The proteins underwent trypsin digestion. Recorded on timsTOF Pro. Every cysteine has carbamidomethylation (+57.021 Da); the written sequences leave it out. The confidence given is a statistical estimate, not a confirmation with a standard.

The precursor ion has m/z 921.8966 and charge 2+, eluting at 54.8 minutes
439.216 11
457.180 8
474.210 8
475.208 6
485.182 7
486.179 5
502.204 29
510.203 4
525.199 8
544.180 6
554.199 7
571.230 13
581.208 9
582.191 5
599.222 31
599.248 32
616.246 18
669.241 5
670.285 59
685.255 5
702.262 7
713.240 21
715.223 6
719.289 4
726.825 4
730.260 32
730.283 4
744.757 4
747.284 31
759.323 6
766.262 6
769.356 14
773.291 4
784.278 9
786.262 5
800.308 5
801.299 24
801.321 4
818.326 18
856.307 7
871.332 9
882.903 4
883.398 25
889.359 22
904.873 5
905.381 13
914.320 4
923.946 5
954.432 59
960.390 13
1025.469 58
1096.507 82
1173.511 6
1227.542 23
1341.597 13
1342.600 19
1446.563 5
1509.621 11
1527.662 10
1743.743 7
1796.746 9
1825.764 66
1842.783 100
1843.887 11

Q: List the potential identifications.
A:
- GGSNWNMAAANVACYEK: 0.99

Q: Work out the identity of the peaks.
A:
1842.783  prec
1096.507  y10
954.432  y8
670.285  y5
1025.469  y9
730.260  b7-NH3
599.248  y4
599.222  b6-NH3
747.284  b7
502.204  b5
883.398  y7
801.299  b8-NH3
1227.542  y11
889.359  b9
1342.600  y12 iso1
616.246  b6
818.326  b8
769.356  y6
960.390  b10
1341.597  y12
439.216  y3
1527.662  y13
474.210  a5
485.182  b5-NH3
1173.511  b12
800.308  b8-H2O
719.289  a7

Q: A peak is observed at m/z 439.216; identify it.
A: The peak at m/z 439.216 belongs to y3, i.e. the last 3 residues (YEK), charge 1+.